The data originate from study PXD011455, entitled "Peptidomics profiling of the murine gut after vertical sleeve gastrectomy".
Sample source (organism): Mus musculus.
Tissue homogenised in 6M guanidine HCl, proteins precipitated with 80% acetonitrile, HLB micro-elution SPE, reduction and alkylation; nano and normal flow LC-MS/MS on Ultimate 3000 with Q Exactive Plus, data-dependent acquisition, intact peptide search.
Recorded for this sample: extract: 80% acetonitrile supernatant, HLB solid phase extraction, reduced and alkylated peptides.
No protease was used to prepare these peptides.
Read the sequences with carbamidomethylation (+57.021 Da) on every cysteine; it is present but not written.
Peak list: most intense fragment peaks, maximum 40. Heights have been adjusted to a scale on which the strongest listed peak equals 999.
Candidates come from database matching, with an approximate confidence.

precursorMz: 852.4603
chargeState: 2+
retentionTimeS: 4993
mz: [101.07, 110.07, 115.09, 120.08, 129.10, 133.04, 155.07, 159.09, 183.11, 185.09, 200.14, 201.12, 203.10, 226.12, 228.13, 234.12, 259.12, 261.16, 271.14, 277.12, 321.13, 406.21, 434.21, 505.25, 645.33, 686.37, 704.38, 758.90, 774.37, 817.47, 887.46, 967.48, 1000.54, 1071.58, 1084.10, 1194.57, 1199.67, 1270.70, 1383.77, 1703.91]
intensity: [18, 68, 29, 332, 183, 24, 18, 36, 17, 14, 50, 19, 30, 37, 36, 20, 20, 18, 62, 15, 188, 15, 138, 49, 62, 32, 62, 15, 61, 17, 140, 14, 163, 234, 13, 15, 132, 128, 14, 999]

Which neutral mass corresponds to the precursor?
It comes to 1702.906 Da, via (m/z − 1.00728) × 2.

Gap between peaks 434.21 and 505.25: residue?
Here the gap is 71.04, a match for alanine (A) with its residue mass of 71.04.

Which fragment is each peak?
120.08 [immonium F] | 200.14 [internal-AK] | 228.13 [y_3-18] | 261.16 [internal-FL] | 321.13 [b_2] | 406.21 [a_3] | 434.21 [b_3] | 505.25 [b_4] | 645.33 [y_7] | 686.37 [b_6-18] | 704.38 [b_6] | 774.37 [y_8] | 817.47 [b_7] | 887.46 [y_9] | 1000.54 [y_10] | 1071.58 [y_11] | 1199.67 [y_12] | 1270.70 [y_13] | 1383.77 [y_14] | 1703.91 [precursor]

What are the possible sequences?
[Acetyl]-MFLAKAILEGADRGLG
Certainty: 0.99
Competing matches: nothing close

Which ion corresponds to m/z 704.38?
The ion observed at m/z 704.38 is b_6. It represents the first 6 residues (MFLAKA), charge 1+.